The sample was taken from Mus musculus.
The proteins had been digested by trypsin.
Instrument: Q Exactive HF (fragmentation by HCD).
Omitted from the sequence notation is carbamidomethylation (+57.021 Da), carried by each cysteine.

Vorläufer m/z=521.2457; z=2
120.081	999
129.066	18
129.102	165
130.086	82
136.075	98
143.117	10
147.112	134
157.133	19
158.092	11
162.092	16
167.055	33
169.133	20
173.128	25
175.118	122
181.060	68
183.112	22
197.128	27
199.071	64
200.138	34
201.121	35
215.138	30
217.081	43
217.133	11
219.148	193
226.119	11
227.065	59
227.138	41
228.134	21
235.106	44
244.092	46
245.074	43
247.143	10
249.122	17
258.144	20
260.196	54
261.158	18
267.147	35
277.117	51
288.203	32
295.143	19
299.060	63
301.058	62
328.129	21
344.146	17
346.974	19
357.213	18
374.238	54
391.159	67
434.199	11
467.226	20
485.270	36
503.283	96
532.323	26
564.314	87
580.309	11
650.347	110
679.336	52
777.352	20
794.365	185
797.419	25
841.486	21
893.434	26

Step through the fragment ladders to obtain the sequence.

Taking the precursor at m/z 521.2457 with its charge of 2+, we get a neutral mass of 1040.477 Da.

y series, reading in from the C-terminus, initial value water plus a proton (19.018):
y1 147.112: +128.094 = K
y2 260.196: +113.084 = L/I
y3 374.238: +114.042 = N
y4 503.283: +129.045 = E
y5 650.347: +147.064 = F
y6 797.419: +147.072 = F
Remainder from the last y ion to MH+: 244.07 = a mass that would fit D + E

Reading, N- to C-terminus: [244.07]FFENLK (unresolved stretches are given as masses). Read L as L or I.

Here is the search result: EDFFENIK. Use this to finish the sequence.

Gap 244.07 -> ED (244.070)
Whole peptide: calculated 1040.481 Da, measured 1040.477.

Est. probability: 0.99
Peak identities: 120.081: Imm-F, 129.102: y1-H2O, 147.112: y1, 650.347: y5, 503.283: y4, 130.086: y1-NH3, 391.159: FEN internal, 227.065: b2-H2O, 374.238: y3, 260.196: y2, 277.117: FE internal, 244.092: EN internal, 217.081: a2, 245.074: b2, 485.270: y4-H2O, 267.147: FF-CO internal, 200.138: NI-CO internal, 797.419: y6, 228.134: NI internal, 295.143: FF internal, 357.213: y3-NH3, 249.122: FE-CO internal